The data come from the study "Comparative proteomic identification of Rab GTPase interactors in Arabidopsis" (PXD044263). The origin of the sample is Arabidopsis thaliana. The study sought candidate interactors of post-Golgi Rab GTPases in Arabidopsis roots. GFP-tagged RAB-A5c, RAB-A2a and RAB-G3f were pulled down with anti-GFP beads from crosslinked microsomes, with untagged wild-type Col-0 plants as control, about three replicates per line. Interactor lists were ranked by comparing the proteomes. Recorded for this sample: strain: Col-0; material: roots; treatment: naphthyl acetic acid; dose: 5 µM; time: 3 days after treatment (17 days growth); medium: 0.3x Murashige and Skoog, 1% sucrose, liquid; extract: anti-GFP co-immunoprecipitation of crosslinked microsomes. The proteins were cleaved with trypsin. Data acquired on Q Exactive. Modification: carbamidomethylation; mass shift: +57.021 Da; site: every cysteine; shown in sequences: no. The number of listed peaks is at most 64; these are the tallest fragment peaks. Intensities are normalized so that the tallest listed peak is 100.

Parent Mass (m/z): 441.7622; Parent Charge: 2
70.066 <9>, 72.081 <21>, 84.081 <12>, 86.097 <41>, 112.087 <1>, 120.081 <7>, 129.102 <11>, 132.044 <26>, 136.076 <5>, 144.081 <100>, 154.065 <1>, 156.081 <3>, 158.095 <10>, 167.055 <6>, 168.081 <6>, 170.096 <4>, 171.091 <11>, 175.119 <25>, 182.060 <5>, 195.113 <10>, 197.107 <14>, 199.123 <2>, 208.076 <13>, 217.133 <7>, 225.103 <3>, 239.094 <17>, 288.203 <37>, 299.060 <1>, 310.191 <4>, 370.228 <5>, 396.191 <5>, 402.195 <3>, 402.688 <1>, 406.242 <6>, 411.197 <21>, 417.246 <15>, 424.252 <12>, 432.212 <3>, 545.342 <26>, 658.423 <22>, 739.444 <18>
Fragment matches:
| m/z | ion |
|---|---|
| 86.097 | imm L/I |
| 288.203 | y2 |
| 545.342 | y4 |
| 175.119 | y1 |
| 658.423 | y5 |
| 417.246 | y3 |
| 84.081 | imm K-NH3 |
| 158.095 | y1-NH3 |
| 310.191 | a3 |
| 112.087 | imm R-NH3 |
Potential peptides:
  HSLKELR (prob. 0.99)
Molecular formula: C38H67N13O11 | Theoretical neutral mass: 881.5083 Da | Precursor mass error: +1.8 ppm | Cleavages seen: 5 of 6 | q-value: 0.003 | Observed mass: 881.510 Da | Cleavage: one end was not made by the enzyme | Order taken from the database: H1-S2